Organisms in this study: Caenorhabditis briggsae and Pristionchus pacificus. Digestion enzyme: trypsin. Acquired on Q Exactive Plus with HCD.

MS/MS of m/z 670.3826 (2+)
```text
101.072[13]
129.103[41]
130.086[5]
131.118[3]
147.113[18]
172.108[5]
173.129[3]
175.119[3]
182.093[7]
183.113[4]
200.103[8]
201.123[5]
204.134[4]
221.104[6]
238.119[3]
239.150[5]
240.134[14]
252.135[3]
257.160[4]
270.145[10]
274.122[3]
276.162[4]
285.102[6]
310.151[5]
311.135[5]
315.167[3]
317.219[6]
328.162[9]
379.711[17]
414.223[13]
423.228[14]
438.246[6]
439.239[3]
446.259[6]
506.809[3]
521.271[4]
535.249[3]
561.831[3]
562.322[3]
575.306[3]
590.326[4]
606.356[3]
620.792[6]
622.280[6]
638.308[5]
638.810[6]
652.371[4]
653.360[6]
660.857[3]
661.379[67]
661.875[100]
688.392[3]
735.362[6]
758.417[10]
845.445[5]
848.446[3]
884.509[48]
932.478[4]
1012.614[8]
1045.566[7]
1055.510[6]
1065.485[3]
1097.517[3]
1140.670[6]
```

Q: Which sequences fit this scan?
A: QAQKPVLEEGIK
Certainty: high, 99%

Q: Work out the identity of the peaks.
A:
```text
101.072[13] [a1]
129.103[41] [y1-H2O]
130.086[5] [y1-NH3]
131.118[3] [?]
147.113[18] [y1]
172.108[5] [a2]
173.129[3] [?]
175.119[3] [?]
182.093[7] [b2-H2O]
183.113[4] [?]
200.103[8] [b2]
201.123[5] [?]
204.134[4] [?]
221.104[6] [?]
238.119[3] [?]
239.150[5] [?]
240.134[14] [?]
252.135[3] [?]
257.160[4] [internal QK]
270.145[10] [?]
274.122[3] [?]
276.162[4] [?]
285.102[6] [?]
310.151[5] [b3-H2O]
311.135[5] [b3-NH3]
315.167[3] [?]
317.219[6] [y3]
328.162[9] [b3]
379.711[17] [?]
414.223[13] [?]
423.228[14] [?]
438.246[6] [b4-H2O]
439.239[3] [b8-NH3 2+]
446.259[6] [y4]
506.809[3] [y9 2+]
521.271[4] [?]
535.249[3] [?]
561.831[3] [y10-H2O 2+]
562.322[3] [y10-NH3 2+]
575.306[3] [y5]
590.326[4] [?]
606.356[3] [y11 2+]
620.792[6] [?]
622.280[6] [?]
638.308[5] [?]
638.810[6] [?]
652.371[4] [b6]
653.360[6] [?]
660.857[3] [?]
661.379[67] [prec-H2O 2+]
661.875[100] [prec-NH3 2+]
688.392[3] [y6]
735.362[6] [?]
758.417[10] [?]
845.445[5] [?]
848.446[3] [?]
884.509[48] [y8]
932.478[4] [?]
1012.614[8] [y9]
1045.566[7] [?]
1055.510[6] [?]
1065.485[3] [?]
1097.517[3] [?]
1140.670[6] [y10]
```

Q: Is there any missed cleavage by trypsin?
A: No missed cleavages.

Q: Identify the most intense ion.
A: m/z: 661.875 | Ion: prec-NH3 2+ | Description: the whole peptide after loss of ammonia

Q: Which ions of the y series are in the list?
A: y1, y3, y4, y5, y6, y8, y9, y10 and y11.

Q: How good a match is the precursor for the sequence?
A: Error -0.1 ppm vs. calculated m/z 670.3826.